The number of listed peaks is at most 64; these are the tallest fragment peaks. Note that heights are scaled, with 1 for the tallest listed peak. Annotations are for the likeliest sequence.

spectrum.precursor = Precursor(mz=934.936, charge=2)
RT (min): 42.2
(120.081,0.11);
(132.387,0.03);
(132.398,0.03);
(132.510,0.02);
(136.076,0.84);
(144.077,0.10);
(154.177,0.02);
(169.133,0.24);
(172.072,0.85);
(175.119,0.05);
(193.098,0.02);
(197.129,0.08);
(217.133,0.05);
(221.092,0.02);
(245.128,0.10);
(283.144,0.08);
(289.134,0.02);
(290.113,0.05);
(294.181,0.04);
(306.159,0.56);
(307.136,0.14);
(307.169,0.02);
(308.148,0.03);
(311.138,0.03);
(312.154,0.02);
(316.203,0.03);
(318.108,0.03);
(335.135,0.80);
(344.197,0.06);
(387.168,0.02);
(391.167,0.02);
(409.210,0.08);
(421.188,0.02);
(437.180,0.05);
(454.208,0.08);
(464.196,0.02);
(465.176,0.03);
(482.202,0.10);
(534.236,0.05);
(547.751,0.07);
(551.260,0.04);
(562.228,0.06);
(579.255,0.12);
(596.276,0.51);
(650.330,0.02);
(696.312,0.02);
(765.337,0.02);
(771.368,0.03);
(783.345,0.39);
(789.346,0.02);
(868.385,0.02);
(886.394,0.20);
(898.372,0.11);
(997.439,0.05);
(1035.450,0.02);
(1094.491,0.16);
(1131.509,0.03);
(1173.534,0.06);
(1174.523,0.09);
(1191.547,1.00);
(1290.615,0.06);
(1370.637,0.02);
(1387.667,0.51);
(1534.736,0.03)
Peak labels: [(120.081, "Imm-F"), (136.076, "Imm-Y"), (144.077, "a2"), (169.133, "int PV-CO"), (172.072, "b2"), (175.119, "y1"), (193.098, "int GY-CO"), (197.129, "int PV"), (217.133, "int FP-CO"), (221.092, "int GY"), (245.128, "int FP"), (283.144, "int YF-CO"), (289.134, "y2-NH3"), (294.181, "int PVP"), (306.159, "y2"), (307.136, "a3"), (311.138, "int YF"), (312.154, "int PVD"), (335.135, "b3"), (344.197, "int FPV"), (409.210, "int PPVD"), (421.188, "y3"), (454.208, "a4"), (464.196, "b4-H2O"), (482.202, "b4"), (547.751, "y9^2"), (551.260, "a5"), (579.255, "b5"), (596.276, "y10^2"), (696.312, "y5"), (765.337, "y6-H2O"), (783.345, "y6"), (898.372, "y7"), (997.439, "y8"), (1094.491, "y9"), (1173.534, "y10-H2O"), (1174.523, "y10-NH3"), (1191.547, "y10"), (1290.615, "y11"), (1370.637, "y12-NH3"), (1387.667, "y12"), (1534.736, "y13")]
Top candidate: [+57.0215]-GGYFPVPPVDSFQDMR, probability 0.70
Observed mass: 1867.857 Da

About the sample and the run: The analysed material came from Methylomonas sp. The sample: strain: DH-1; material: cells; medium: nitrate mineral salts medium with 20% methane. Enzyme: trypsin. Spectra were acquired by HCD fragmentation; the instrument was Q Exactive Plus.